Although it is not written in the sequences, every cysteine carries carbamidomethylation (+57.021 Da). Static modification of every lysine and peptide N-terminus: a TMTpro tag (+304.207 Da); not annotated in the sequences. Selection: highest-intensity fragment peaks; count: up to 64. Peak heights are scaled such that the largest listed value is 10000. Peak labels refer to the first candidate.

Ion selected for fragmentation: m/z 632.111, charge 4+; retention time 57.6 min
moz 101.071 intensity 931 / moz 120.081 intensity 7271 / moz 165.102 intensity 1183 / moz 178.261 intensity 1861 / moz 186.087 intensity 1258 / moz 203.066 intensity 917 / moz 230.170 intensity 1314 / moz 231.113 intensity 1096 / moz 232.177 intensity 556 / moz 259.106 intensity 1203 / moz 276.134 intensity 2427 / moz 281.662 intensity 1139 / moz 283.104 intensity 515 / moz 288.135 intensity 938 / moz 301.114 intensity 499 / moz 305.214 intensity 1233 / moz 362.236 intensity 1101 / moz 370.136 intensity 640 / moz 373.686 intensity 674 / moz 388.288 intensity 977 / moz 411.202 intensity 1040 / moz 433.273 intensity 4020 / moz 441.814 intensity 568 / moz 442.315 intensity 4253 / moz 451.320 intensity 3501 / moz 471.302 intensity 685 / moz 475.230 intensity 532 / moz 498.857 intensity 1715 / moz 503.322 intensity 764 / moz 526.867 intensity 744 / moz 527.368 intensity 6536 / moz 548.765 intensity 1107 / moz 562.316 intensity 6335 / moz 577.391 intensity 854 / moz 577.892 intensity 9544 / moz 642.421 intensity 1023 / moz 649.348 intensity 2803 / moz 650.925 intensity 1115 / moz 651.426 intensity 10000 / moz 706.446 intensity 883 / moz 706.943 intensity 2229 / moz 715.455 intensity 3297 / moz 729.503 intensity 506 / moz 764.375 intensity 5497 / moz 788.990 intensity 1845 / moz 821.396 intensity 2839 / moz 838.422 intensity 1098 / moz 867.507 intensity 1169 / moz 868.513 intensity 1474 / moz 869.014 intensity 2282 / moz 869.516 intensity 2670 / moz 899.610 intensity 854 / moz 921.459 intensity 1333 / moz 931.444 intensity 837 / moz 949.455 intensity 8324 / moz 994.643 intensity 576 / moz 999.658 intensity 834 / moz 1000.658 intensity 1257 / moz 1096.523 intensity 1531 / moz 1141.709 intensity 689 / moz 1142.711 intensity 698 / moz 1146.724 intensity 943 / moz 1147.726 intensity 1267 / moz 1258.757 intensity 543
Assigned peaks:
451.320 → y1 +K
442.315 → y2²⁺ +K
498.857 → y3²⁺ +I
527.368 → y4²⁺ +G
577.892 → y5²⁺ +T
651.426 → y6²⁺ +F
715.455 → y7²⁺ +Q
788.990 → y8²⁺ +F
362.236 → b1 +G
433.273 → b2 +A
562.316 → b3 +E
649.348 → b4 +S
764.375 → b5 +D
821.396 → b6 +G
949.455 → b7 +Q
1096.523 → b8 +F
642.421 → y6-H2O²⁺
706.446 → y7-H2O²⁺
706.943 → y7-NH3²⁺
931.444 → b7-H2O
921.459 → a7
186.087 → GQ internal
203.066 → SD internal
276.134 → QF internal
301.114 → DGQ internal
101.071 → imm. Q
120.081 → imm. F
305.214 → whole tag
Best hit: GAESDGQFQFTGIKK
P(correct): 0.99
Molecular formula: C95[13C]21H184N22[15N]6O33; Calculated mass: 2524.4107 Da; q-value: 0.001; Peptide ends: one end was not made by the enzyme

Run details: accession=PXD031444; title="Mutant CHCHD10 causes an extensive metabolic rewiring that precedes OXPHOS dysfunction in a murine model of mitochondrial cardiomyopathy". The sample analysed here came from Mus musculus. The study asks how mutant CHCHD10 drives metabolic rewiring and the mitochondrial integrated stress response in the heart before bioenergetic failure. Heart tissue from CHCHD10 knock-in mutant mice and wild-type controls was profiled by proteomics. Heart tissue was minced, homogenized and lysed in 9 M urea, 50 mM Tris pH 8 with phosphatase and protease inhibitors. LC-MS/MS was run on an Orbitrap Fusion Lumos. Experimental condition: material: heart. Proteolysis: trypsin. Instrument and fragmentation method: Orbitrap Fusion Lumos, HCD.